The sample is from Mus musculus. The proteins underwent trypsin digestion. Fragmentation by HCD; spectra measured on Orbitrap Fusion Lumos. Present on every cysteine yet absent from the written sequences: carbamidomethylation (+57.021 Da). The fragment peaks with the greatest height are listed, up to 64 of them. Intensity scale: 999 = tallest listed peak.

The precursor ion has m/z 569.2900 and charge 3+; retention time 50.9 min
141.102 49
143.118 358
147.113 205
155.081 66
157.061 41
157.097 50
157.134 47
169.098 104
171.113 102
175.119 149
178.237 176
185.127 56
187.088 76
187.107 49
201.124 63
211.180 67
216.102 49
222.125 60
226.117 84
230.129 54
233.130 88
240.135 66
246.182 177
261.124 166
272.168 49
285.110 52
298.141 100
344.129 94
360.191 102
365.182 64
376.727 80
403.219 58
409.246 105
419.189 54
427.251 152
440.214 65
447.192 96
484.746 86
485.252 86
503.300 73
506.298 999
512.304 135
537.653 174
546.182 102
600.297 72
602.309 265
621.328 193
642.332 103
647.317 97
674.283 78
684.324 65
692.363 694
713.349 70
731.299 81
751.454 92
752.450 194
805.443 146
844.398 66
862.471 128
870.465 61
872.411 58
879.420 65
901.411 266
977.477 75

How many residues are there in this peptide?
The peptide has 16 residues.

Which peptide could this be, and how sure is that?
1) GLKPMDSN[Deamidated]GLADPYVK (confidence 95%)

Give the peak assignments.
147.113	y1 +K
246.182	y2 +V
409.246	y3 +Y
506.298	y4 +P
621.328	y5 +D
692.363	y6 +A
805.443	y7 +L
403.219	y7^2+
862.471	y8 +G
171.113	b2 +GL
642.332	b6
365.182	b7^2+ +S
844.398	b8 +N[Deamidated]
901.411	b9 +G
141.102	b3-18^2+
143.118	a2
157.134	int. LA-28
185.127	int. LA
233.130	int. PY-28
261.124	int. PY
344.129	int. PMD
360.191	int. PYV
447.192	int. ADPY

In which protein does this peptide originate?
Rabphilin-3A (Rph3a, P47708), residues 405 to 420.

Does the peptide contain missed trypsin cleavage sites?
None.